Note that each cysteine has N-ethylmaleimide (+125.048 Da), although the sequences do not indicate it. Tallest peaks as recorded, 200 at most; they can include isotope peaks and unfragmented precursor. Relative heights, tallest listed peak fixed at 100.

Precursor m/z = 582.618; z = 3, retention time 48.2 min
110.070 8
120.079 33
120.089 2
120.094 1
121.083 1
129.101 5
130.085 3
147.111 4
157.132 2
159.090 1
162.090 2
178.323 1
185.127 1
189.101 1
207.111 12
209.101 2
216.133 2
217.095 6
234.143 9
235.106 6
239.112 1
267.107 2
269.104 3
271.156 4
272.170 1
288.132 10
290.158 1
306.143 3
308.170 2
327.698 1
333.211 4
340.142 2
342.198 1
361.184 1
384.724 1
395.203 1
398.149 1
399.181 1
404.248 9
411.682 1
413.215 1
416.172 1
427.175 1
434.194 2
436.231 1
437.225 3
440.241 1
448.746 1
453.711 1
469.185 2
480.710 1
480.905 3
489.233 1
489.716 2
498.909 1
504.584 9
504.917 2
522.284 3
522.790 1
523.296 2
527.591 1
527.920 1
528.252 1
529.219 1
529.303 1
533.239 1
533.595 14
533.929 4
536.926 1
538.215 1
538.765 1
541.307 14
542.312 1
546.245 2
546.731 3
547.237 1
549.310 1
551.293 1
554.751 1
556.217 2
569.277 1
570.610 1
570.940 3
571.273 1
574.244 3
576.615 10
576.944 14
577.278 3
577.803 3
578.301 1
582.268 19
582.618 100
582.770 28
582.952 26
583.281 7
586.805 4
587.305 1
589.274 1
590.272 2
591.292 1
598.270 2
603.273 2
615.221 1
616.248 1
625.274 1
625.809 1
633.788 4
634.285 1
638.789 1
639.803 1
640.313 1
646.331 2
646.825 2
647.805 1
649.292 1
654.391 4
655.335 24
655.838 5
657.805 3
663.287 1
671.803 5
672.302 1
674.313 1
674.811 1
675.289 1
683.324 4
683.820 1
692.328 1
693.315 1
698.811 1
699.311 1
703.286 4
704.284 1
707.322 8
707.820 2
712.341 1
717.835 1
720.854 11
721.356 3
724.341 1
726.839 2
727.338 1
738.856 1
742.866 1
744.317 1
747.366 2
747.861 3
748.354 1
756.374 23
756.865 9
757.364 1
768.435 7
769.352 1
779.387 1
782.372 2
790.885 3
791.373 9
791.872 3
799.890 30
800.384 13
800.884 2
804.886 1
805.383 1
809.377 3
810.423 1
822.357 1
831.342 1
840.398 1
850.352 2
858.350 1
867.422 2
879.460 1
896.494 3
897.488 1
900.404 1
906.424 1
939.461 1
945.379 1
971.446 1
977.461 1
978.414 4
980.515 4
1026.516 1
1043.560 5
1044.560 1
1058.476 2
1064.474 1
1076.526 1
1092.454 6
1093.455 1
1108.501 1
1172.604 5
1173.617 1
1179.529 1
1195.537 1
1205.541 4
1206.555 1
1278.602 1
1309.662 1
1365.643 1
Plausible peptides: {"FSAMHEFQNLHAVSK": "99%"}
Formula: C78H116N22O22S; Calculated monoisotopic mass: 1744.8355 Da; Share of listed intensity explained: 74%; Bond coverage: 14 of 14; Order taken from the database: none
Matched peaks:
ion	m/z
imm(H)	110.07
imm(F)	120.08
imm(F) M+1	121.08
y1-H2O	129.10
y1-NH3	130.09
y1	147.11
a2	207.11
int HA	209.10
y2-H2O	216.13
b2-H2O	217.10
y2	234.14
b2	235.11
int HE-CO	239.11
int HE	267.11
int MH	269.10
y5++	271.16
b3-H2O	288.13
b3	306.14
int HAV	308.17
y6++	327.70
y3	333.21
int AMH	340.14
y7++	384.72
int HAVS	395.20
int MHE	398.15
y4	404.25
int SAMH	427.18
int NLHA	436.23
y8-NH3++	440.24
y8++	448.75
int AMHE	469.19
b8-H2O++	480.71
y12+++	480.91
y13+++	504.58
y13+++ M+1	504.92
y9++	522.28
y9++ M+1	522.79
y5-H2O	523.30
y14+++	533.60
y14+++ M+1	533.93
b9-NH3++	538.22
y5	541.31
y5 M+1	542.31
a5	546.25
b9++	546.73
b9++ M+1	547.24
b5	574.24
precursor-H2O+++	576.62
precursor-NH3+++	576.94
precursor-NH3+++ M+1	577.28
y10-H2O++	577.80
y10-H2O++ M+1	578.30
precursor+++	582.62
precursor+++ M+1	582.95
y10++	586.81
y10++ M+1	587.31
b10++	603.27
y11-H2O++	646.33
y11-NH3++	646.83
y6	654.39
y11++	655.34
y11++ M+1	655.84
b11-NH3++	663.29
b11++	671.80
b11++ M+1	672.30
a6	675.29
b12-NH3++	698.81
b12-NH3++ M+1	699.31
b6	703.29
b6 M+1	704.28
b12++	707.32
b12++ M+1	707.82
y12-NH3++	712.34
y12++	720.85
y12++ M+1	721.36
y13-H2O++	747.37
y13++	756.37
y7	768.44
y14-H2O++	790.89
b14-H2O++	791.37
b14-H2O++ M+1	791.87
y14++	799.89
a7	822.36
b7	850.35
y8-NH3	879.46
y8	896.49
b8	978.41
y9	1043.56
y9 M+1	1044.56
b9	1092.45
b9 M+1	1093.46
y10	1172.60
y10 M+1	1173.62
b10	1205.54
y11	1309.66

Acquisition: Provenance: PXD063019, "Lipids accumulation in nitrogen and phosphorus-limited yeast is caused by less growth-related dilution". The study's record names Yarrowia lipolytica and Rhodotorula toruloides. The sample: strain: IFO0880; material: cells; method: label-free data-dependent acquisition, Orbitrap Fusion Lumos. For digestion, trypsin was used. Tandem mass spectra were obtained by HCD.